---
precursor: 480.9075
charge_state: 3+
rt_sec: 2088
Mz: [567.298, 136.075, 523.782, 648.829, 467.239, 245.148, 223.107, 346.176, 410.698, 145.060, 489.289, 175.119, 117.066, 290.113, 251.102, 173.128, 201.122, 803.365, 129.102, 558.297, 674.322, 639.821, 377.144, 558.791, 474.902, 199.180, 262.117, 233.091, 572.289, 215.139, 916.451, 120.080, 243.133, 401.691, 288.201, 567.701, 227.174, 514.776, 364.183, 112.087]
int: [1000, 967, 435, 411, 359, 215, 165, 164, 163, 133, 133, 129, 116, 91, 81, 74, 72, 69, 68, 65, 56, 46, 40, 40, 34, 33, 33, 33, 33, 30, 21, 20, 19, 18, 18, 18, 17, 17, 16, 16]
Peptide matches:
  GSYSLLESDGTRR [0.99]
Chemical formula: C59H97N19O23
Mass error: +0.1 ppm
Bonds covered: 8 of 12
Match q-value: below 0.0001
Neutral mass: 1439.701 Da
Fragment matches:
112.087 → R-NH3 immonium
117.066 → a2
136.075 → Y immonium
145.060 → b2
173.128 → int SL-CO
175.119 → y1
199.180 → int LL-CO
201.122 → int SL
215.139 → int LE-CO
223.107 → int SY-CO
227.174 → int LL
233.091 → int SY-H2O
243.133 → int LE
245.148 → y4^2+
251.102 → int SY
290.113 → b3-H2O
346.176 → y6^2+
364.183 → int YSL
377.144 → b4-H2O
401.691 → y7-H2O^2+
410.698 → y7^2+
467.239 → y8^2+
474.902 → precursor-H2O^3+
489.289 → y4
514.776 → y9-H2O^2+
523.782 → y9^2+
558.297 → y10-H2O^2+
567.298 → y10^2+
639.821 → y11-H2O^2+
648.829 → y11^2+
674.322 → y6-NH3
803.365 → y7-NH3
916.451 → y8-NH3

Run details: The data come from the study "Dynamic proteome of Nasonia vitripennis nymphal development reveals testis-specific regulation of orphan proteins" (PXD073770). The sample material stems from Nasonia vitripennis. Cleaved with trypsin. Mass spectrometer: Q Exactive HF.